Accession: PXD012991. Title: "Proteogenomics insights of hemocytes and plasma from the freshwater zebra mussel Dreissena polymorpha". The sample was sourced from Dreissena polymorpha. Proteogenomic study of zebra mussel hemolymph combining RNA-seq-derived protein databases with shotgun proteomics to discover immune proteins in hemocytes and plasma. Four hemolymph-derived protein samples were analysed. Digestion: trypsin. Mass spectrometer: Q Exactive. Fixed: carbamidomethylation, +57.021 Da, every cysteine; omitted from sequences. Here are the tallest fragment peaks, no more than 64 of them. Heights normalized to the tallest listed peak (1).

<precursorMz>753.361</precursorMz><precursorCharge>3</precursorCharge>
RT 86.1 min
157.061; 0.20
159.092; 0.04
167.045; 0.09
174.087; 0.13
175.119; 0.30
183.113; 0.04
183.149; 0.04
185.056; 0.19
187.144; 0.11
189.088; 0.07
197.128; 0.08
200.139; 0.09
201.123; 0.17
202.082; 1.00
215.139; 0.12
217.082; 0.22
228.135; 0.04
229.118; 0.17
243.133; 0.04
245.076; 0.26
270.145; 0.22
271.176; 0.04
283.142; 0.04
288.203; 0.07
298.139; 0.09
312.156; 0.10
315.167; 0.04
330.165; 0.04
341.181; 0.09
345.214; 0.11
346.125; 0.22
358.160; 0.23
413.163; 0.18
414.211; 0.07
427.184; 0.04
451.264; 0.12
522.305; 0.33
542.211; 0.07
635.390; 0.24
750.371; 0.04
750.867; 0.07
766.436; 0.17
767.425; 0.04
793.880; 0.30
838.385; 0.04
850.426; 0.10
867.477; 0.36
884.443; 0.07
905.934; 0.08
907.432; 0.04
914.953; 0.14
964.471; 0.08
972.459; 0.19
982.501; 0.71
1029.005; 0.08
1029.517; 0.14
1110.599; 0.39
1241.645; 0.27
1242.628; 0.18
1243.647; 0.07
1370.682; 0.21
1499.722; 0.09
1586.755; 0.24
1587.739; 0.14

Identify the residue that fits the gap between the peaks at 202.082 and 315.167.
It works out to 113.085, which fits leucine or isoleucine (L/I) (residue mass 113.084).

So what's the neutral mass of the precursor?
With 1.00728 as the proton mass, (m/z − 1.00728) × 3 = 2257.061 Da.

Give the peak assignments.
ion	m/z
y1	175.119
y2	288.203
y3	451.264
y4	522.305
y5	635.390
y6	766.436
y7	867.477
y8	982.501
y9	1110.599
y10	1241.645
y11	1370.682
y12	1499.722
y12(2+)	750.371
y13	1586.755
y13(2+)	793.880
y14(2+)	850.426
y15(2+)	914.953
y16(2+)	972.459
y17(2+)	1029.005
b2	202.082
b3	315.167
y2-17	271.176
y15-18(2+)	905.934
b2-17	185.056
b3-17	298.139
b4-17	413.163
b5-17	542.211
a2	174.087
int(IS-18)	183.113
int(SE-28)	189.088
int(NL-28)	200.139
int(IS)	201.123
int(EI-28)	215.139
int(SE)	217.082
int(NL)	228.135
int(LD)	229.118
int(EI)	243.133
int(DE)	245.076
int(EIS-18)	312.156
int(EIS)	330.165
int(SEE)	346.125
int(LDE)	358.160
y12(2+) iso1	750.867

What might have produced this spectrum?
SNLDEISEEMKDTMLAYLR (0.99)